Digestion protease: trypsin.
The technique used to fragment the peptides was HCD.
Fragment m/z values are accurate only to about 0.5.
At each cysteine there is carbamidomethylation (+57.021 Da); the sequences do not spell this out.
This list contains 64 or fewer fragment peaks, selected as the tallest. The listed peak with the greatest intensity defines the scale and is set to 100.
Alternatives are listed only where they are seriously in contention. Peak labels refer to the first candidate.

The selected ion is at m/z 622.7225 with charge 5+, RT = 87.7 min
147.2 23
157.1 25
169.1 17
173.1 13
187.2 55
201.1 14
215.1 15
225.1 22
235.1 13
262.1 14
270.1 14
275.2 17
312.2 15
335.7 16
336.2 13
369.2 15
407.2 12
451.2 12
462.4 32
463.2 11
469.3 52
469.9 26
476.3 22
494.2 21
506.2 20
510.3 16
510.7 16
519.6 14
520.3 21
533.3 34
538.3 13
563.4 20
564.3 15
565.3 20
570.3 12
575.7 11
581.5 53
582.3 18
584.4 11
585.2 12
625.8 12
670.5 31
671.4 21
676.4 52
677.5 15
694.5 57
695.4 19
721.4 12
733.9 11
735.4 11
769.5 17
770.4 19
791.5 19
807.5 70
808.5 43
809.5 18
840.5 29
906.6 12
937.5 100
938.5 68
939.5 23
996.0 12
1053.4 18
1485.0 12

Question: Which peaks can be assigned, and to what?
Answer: y9 at 937.5; b7 at 807.5; y9 iso1 at 938.5; b6 at 694.5; b5 at 581.5; b12^2 or b6-H2O at 676.4; y9^2 at 469.3; b7 iso1 at 808.5; y5 at 533.3; y4 at 462.4; y6 at 670.5; y8 at 840.5; b1 at 157.1; y1 at 147.2; b4-H2O at 476.3; b4 at 494.2; b5-H2O at 563.4; b6 iso1 at 695.4; b5 iso1 at 582.3; y7 at 769.5; y2 at 262.1; b8 at 906.6; y20^3 at 735.4; y14-H2O^2 at 733.9

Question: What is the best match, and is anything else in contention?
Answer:
1. [+43.0058]-LLSHSLLVTLACHHPSDFTPAVHASLDK, probability 90%